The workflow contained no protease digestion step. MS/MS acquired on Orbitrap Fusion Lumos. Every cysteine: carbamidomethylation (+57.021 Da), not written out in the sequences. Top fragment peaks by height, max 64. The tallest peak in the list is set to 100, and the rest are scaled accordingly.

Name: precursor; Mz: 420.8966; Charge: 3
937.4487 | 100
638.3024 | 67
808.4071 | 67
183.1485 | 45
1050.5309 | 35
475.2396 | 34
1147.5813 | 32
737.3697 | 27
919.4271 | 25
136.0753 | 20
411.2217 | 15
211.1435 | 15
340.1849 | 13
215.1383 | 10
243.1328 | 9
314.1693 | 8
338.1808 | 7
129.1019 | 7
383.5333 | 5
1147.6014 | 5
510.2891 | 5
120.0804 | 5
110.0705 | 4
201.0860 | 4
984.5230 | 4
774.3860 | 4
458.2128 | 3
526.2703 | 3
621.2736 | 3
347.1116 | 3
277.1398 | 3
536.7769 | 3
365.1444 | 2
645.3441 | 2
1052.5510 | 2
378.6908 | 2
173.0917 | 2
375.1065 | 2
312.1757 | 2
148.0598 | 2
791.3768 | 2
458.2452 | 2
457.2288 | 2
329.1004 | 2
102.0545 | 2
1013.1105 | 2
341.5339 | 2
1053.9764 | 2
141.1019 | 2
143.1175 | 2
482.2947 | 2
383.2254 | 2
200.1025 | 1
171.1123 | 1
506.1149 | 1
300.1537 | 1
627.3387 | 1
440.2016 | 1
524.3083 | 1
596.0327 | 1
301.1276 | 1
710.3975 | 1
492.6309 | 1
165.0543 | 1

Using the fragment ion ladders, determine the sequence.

A neutral mass of 1259.668 Da follows from the precursor at m/z 420.8966 with charge 3+.

Starting from water plus a proton (19.018), the y series reads from the C-terminus:
y2 338.1808: +319.1630 = a gap that could be R + Y
y3 475.2396: +137.0588 = H
y4 638.3024: +163.0628 = Y
y5 737.3697: +99.0673 = V
y6 808.4071: +71.0374 = A
y7 937.4487: +129.0416 = E
y8 1050.5309: +113.0822 = L/I
y9 1147.5813: +97.0504 = P
Whole peptide (MH+) minus the last y ion: 113.09 = L/I

b series read N-terminus first; origin at a proton (1.007):
b2 211.1435: +210.1362 = a gap that could be L/I + P
b ion 524.3083: +313.1648 = a gap, left open

Reading, N- to C-terminus: LPLEAVYH[319.1630] (unresolved stretches are given as masses). L = Leu or Ile.

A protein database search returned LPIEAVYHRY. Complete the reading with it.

Gap 319.1630 -> RY (319.164)
Calculated mass 1259.666 Da; observed 1259.668 Da.

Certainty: very high
Assignments:
338.1808 → y2
475.2396 → y3
638.3024 → y4
737.3697 → y5
808.4071 → y6
937.4487 → y7
1050.5309 → y8
1147.5813 → y9
211.1435 → b2
524.3083 → b5
457.2288 → y3-18
458.2128 → y3-17
621.2736 → y4-17
791.3768 → y6-17
183.1485 → a2
143.1175 → int AV-28
171.1123 → int AV
173.0917 → int EA-28
201.0860 → int EA
215.1383 → int IE-28
243.1328 → int IE
300.1537 → int EAV
301.1276 → int YH
314.1693 → int IEA
340.1849 → int PIE
411.2217 → int PIEA
510.2891 → int PIEAV
102.0545 → immonium E
110.0705 → immonium H
136.0753 → immonium Y